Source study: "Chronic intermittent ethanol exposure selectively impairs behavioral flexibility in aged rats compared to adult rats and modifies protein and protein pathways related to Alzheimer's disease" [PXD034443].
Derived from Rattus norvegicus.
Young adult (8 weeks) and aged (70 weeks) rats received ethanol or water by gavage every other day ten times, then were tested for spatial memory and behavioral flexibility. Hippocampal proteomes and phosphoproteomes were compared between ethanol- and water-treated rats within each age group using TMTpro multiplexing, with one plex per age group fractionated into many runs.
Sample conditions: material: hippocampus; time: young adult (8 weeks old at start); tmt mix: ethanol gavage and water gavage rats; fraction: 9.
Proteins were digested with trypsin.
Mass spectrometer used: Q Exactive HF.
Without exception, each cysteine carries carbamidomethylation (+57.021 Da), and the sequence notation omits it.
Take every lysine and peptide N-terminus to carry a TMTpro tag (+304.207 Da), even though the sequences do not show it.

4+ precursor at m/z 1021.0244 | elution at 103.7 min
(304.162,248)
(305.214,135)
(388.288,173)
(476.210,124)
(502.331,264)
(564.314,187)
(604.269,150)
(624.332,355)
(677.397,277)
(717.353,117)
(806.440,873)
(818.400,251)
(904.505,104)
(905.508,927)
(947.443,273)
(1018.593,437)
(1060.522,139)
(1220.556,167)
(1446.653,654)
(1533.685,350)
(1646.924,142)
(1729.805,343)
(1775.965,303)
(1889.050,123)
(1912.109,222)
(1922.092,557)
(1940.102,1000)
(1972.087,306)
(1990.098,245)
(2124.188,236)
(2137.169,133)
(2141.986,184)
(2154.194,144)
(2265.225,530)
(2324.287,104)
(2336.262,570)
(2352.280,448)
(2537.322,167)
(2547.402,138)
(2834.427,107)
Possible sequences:
  CVLEVISDSLSKPSPMPVSPECLETLQGDER | 99%
Mods: only the fixed ones | Formula: C162[13C]14H292N40[15N]4O59S3 | Precursor error: -0.7 ppm | Matched intensity: 69% | Observed mass: 4080.068 Da | Order not shown by the fragments: C1-V2, S7-K12, P13-S14, P15-M16, P17-V18, P20-E21, G28-D29, E30-R31
Fragment ions:
mz,ion
304.16,y2
305.21,tag ion
476.21,y4
564.31,b2
604.27,y5
677.40,b3
717.35,y6
806.44,b4
818.40,y7
905.51,b5
947.44,y8
1018.59,b6
1060.52,y9
1220.56,y10
1446.65,y12
1533.69,y13
1729.81,y15
1912.11,a12
1922.09,b12-H2O
1940.10,b12
2124.19,b14
2141.99,y19
2324.29,a16
2352.28,b16